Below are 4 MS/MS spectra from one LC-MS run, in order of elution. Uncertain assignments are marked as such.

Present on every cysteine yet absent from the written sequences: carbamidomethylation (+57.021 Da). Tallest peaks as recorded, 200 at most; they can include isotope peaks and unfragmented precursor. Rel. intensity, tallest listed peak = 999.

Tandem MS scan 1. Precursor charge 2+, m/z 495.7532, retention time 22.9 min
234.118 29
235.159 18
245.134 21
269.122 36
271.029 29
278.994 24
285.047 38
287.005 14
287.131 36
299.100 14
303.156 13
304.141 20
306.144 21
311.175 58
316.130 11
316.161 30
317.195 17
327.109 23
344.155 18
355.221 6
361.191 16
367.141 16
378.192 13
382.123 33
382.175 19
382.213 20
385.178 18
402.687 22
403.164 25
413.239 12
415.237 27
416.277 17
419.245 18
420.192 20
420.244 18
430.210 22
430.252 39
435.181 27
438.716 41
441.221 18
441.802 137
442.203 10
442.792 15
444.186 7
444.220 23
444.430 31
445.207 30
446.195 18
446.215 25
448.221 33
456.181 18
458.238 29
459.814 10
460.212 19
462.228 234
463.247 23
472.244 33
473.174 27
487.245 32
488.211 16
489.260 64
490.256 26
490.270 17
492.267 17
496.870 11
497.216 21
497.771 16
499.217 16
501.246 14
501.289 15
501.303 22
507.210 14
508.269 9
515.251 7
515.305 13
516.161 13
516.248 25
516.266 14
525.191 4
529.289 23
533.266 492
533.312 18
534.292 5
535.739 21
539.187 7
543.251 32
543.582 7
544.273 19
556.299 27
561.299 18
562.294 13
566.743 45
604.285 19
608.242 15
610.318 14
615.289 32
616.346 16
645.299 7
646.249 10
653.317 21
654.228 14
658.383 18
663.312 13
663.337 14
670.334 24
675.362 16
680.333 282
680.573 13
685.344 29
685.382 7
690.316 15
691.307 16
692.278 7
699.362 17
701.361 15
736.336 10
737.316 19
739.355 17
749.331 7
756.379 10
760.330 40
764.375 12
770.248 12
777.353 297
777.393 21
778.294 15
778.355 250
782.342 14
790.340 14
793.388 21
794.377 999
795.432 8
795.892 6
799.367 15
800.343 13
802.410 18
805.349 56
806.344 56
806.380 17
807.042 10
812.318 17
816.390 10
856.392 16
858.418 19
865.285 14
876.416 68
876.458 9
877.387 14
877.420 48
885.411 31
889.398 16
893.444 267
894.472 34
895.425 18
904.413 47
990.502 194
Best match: PVNFASAER 99%
Formula: C43H67N13O14 | Calculated mass: 989.4930 Da | Backbone bonds with an ion: 6 of 8
Assigned peaks: {"794.377": "y7", "533.266": "y5", "777.353": "y7-NH3", "680.333": "y6", "893.444": "y8", "778.355": "y7-NH3 isotope", "462.228": "y4", "990.502": "prec", "876.416": "y8-NH3", "877.420": "y8-NH3 isotope", "438.716": "y8-NH3++", "287.131": "y2-NH3", "445.207": "y4-NH3", "458.238": "b4", "444.220": "y4-H2O", "306.144": "internal FAS", "799.367": "b8-NH3", "663.312": "y6-NH3", "816.390": "b8", "515.251": "y5-H2O"}

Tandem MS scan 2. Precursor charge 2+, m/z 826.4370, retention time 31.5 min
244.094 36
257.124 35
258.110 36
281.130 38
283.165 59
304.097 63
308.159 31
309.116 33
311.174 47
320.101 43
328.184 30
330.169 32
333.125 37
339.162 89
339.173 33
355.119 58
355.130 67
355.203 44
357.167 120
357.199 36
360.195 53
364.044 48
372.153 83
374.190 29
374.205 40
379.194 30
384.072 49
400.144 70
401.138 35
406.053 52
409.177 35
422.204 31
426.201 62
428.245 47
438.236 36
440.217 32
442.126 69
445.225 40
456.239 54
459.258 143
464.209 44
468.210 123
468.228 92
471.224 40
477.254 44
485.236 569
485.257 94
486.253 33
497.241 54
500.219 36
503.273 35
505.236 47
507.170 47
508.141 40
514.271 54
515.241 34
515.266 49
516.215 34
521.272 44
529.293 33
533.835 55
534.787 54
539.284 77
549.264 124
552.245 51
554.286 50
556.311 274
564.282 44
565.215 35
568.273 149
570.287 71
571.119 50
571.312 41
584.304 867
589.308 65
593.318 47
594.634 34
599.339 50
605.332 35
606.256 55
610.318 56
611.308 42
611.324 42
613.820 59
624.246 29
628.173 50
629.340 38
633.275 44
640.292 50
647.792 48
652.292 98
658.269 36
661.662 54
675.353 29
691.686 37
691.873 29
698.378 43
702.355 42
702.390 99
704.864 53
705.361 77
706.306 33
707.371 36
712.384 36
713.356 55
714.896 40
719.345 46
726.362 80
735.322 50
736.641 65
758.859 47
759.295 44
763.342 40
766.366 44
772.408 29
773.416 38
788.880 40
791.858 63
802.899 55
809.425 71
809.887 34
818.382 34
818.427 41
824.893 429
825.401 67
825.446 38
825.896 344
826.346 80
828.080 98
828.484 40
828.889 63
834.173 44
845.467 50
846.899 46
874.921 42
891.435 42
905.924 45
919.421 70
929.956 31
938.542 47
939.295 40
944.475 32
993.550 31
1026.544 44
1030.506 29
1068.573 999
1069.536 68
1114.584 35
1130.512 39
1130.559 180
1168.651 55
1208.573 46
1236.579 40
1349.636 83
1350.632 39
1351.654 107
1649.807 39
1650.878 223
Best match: LDQQVPGAAALQ(+0.98)PTNK 35%; alternatively other 65%
Assigned peaks: {"1068.573": "y11", "584.304": "b5", "485.236": "b4", "556.311": "a5", "459.258": "y4", "468.210": "b4-NH3", "372.153": "internal DQQ", "570.287": "y5-H2O", "809.425": "b8", "534.787": "y11++", "477.254": "y10-H2O++", "471.224": "internal DQQV", "712.384": "y14++"}

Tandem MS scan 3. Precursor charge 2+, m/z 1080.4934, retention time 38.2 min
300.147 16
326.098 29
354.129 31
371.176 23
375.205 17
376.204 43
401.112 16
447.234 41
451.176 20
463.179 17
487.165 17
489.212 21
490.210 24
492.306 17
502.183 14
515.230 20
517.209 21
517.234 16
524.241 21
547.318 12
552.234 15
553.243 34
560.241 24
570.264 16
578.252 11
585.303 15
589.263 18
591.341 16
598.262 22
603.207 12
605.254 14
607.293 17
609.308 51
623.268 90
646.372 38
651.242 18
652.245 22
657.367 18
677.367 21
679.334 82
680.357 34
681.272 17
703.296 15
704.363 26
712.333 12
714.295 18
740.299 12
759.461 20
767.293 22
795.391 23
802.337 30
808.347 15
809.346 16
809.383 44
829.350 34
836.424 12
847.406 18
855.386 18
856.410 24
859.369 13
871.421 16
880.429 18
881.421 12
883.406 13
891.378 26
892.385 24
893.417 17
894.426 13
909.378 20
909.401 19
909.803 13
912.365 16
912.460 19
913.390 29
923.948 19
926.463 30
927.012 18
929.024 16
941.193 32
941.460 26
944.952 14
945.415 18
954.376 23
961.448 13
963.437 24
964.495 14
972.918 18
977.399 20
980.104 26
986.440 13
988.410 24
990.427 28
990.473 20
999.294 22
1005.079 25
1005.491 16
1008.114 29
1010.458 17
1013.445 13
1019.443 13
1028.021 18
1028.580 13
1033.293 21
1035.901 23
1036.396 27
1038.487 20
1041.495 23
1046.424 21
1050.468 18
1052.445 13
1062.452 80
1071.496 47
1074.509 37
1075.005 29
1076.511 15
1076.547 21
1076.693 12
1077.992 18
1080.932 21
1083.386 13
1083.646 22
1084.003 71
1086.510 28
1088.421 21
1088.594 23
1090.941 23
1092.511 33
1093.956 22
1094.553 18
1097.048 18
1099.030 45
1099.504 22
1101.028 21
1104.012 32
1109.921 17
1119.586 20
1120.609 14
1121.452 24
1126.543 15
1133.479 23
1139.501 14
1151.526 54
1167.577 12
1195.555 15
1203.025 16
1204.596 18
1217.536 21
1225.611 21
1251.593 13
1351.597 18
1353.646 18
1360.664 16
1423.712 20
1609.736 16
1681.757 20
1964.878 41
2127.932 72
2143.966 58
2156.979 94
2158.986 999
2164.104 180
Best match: AYTDTAGQTLEEAQ(+0.98)AYAAER 60%; alternatively other 40%
Assigned peaks: {"623.268": "b6", "1151.526": "b11", "609.308": "y5", "1071.496": "prec-H2O++", "809.383": "y7", "891.378": "b9-H2O", "892.385": "b9-H2O isotope", "963.437": "y18++", "451.176": "b4", "909.401": "b9", "1351.597": "b13", "855.386": "y16++", "880.429": "y8", "375.205": "y3", "809.346": "b8 isotope", "808.347": "b8", "552.234": "b5", "605.254": "b6-H2O", "1251.593": "y11"}

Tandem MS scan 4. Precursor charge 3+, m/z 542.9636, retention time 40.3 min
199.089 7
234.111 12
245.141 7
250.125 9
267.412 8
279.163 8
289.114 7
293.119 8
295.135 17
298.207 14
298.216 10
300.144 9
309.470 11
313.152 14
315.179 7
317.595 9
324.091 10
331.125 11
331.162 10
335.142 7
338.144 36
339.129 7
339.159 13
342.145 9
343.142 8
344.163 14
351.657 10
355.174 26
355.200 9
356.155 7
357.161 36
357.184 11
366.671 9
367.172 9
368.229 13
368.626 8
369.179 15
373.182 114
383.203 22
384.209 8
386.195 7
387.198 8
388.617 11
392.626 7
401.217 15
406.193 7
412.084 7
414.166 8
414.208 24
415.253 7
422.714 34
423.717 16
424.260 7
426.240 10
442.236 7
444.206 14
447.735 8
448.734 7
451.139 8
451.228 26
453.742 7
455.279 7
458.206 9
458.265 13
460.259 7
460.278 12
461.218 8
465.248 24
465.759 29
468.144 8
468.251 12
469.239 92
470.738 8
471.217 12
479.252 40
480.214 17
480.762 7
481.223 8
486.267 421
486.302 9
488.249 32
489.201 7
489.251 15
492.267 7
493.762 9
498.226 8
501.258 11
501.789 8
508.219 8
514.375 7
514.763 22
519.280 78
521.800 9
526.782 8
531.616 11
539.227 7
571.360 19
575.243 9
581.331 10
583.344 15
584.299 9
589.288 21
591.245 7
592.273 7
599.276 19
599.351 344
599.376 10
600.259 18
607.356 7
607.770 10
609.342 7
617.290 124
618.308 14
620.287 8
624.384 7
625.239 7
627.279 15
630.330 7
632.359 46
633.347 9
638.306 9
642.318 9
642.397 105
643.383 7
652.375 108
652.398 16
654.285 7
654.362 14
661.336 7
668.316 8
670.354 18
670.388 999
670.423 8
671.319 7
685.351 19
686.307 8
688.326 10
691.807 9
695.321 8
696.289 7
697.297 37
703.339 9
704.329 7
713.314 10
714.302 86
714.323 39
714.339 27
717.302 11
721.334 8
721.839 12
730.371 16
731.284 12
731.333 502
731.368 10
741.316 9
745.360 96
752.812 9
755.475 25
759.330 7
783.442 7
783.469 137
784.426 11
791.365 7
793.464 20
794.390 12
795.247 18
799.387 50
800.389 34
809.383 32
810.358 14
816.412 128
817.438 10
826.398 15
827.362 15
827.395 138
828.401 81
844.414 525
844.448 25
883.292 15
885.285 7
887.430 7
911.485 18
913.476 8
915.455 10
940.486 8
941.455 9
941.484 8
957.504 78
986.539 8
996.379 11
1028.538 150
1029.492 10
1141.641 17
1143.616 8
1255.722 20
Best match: KGNTSENLIALLES(-18.01)R 55%; alternatively KGNTSENLIALLE(-18.01)SR 30%
Localization is not certain.
Assigned peaks (top candidate): {"670.388": "y6", "844.414": "b8", "731.333": "b7", "486.267": "y4", "599.351": "y5", "1028.538": "b10", "827.395": "b8-NH3", "783.469": "y7", "617.290": "b6", "373.182": "y3", "652.375": "y6-H2O", "469.239": "y4-NH3", "714.302": "b7-NH3", "828.401": "b8-NH3 isotope", "957.504": "b9", "479.252": "b9++", "357.161": "b7-H2O++", "422.714": "b8++", "488.249": "b5", "355.174": "y3-H2O", "514.763": "b10++", "383.203": "b4-H2O", "599.276": "b6-H2O", "600.259": "b6-NH3", "1141.641": "b11", "826.398": "b8-H2O", "401.217": "b4", "489.251": "b5 isotope", "444.206": "internal SENL", "471.217": "b5-NH3", "468.251": "y4-H2O", "331.125": "internal SEN", "713.314": "b7-H2O", "581.331": "y5-H2O", "703.339": "a7", "300.144": "b6-H2O++", "470.738": "b9-NH3++", "940.486": "b9-NH3", "941.484": "b9-NH3 isotope", "384.209": "b4-H2O isotope", "356.155": "y3-NH3"}

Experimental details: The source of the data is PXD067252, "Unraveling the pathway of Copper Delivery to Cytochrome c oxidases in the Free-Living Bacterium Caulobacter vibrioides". Material from Caulobacter vibrioides NA1000 was analysed. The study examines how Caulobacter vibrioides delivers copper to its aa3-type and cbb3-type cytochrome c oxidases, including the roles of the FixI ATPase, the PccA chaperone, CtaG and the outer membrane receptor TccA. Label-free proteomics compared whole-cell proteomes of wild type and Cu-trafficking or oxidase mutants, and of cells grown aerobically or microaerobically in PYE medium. Proteolysis: trypsin. The data come from timsTOF Pro.